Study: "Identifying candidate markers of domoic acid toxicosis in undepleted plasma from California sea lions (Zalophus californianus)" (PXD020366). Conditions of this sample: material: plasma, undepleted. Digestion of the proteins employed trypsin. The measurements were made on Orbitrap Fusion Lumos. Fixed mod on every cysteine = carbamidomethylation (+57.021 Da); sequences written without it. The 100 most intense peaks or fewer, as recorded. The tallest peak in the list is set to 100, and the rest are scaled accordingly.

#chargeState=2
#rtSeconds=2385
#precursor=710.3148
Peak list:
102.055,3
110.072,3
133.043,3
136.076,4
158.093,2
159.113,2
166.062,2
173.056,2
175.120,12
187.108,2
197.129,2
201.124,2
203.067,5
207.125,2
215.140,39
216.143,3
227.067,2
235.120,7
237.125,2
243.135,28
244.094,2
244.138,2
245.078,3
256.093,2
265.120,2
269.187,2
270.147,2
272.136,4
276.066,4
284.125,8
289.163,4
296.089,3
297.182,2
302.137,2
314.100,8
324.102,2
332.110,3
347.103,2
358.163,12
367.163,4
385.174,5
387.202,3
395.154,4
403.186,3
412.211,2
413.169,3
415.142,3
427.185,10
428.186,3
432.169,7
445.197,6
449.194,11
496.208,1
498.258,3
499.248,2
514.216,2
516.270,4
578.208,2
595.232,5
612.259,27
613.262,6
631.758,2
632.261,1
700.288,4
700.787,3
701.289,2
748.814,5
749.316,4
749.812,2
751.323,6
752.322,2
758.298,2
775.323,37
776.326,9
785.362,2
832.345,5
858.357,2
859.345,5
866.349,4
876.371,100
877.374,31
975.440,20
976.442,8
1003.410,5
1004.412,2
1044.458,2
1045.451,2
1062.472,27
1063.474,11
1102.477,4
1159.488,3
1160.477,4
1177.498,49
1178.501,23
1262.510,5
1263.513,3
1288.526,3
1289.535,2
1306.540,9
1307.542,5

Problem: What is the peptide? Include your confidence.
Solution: LEDSVTYYCNR (0.99)

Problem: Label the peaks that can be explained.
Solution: 102.06 E immonium, 133.04 C(cam) immonium, 136.08 Y immonium, 158.09 y1-NH3, 159.11 internal SV-CO, 175.12 y1, 187.11 internal SV, 201.12 internal VT, 203.07 internal DS, 215.14 a2, 216.14 a2 M+1, 227.07 internal ED-H2O, 237.13 internal TY-CO, 243.14 b2, 244.14 b2 M+1, 245.08 internal ED, 265.12 internal TY, 272.14 y2-NH3, 284.13 internal DSV-H2O, 289.16 y2, 302.14 internal DSV, 314.10 internal EDS-H2O, 324.10 internal YC, 332.11 internal EDS, 358.16 b3, 403.19 internal DSVT, 427.19 b4-H2O, 428.19 internal TYY, 432.17 y3-NH3, 445.20 b4, 449.19 y3, 595.23 y4-NH3, 612.26 y4, 613.26 y4 M+1, 758.30 y5-NH3, 775.32 y5, 776.33 y5 M+1, 858.36 y6-H2O, 859.35 y6-NH3, 876.37 y6, 877.37 y6 M+1, 975.44 y7, 976.44 y7 M+1, 1044.46 y8-H2O, 1062.47 y8, 1063.47 y8 M+1, 1159.49 y9-H2O, 1160.48 y9-NH3, 1177.50 y9, 1178.50 y9 M+1, 1288.53 y10-H2O, 1289.54 y10-H2O M+1, 1306.54 y10, 1307.54 y10 M+1
Probable co-eluting peptide: GDACDIPHCVHDCGFPDR [z=3] - 173.06 b2, 244.09 b3, 387.20 y3, 751.32 y6, 866.35 b8, 1003.41 y8, 1102.48 y9, 1262.51 b11